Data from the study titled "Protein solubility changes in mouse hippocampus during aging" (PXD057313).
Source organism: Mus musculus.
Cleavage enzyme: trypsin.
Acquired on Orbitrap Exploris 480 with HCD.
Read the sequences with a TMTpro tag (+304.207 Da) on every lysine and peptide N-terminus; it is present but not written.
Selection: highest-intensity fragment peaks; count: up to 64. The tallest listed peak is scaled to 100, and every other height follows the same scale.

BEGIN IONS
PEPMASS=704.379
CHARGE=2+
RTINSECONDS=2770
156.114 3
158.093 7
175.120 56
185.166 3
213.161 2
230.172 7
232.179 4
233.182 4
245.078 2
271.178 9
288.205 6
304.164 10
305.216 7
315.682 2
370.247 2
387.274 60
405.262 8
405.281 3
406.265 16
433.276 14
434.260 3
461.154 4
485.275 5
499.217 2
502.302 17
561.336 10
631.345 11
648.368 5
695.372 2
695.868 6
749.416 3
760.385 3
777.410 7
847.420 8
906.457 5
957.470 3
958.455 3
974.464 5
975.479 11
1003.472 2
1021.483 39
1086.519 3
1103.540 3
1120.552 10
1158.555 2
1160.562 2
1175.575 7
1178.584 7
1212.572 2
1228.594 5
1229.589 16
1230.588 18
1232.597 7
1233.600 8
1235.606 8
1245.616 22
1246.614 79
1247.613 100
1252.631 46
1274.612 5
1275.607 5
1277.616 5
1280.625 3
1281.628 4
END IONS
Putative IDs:
1. QQSEEDVLR (prob. 99%)
Mods: only the fixed ones
Calculated monoisotopic mass: 1406.7326 Da
Backbone bonds with an ion: 8 of 8
From protein: CUGBP, Elav-like family member 5 (Celf5, A0A5F8MPH2)
Protein's organism: Mus musculus
Stretches of unproven order: none
Assignments: y_1-NH3 (158.093), y_1 (175.120), internal VL-CO (185.166), internal VL (213.161), internal ED (245.078), y_2-NH3 (271.178), y_2 (288.205), tag ion (305.216), y_3-NH3 (370.247), y_3 (387.274), a_1 (405.281), b_1 (433.276), internal SEED (461.154), y_4-NH3 (485.275), y_4 (502.302), b_2 (561.336), y_5 (631.345), b_3 (648.368), parent-H2O^2+ (695.372), parent-NH3^2+ (695.868), a_4 (749.416), y_6 (760.385), b_4 (777.410), y_7 (847.420), b_5 (906.457), y_8-H2O (957.470), y_8-NH3 (958.455), y_8 (975.479), b_6-H2O (1003.472), b_6 (1021.483), b_7 (1120.552)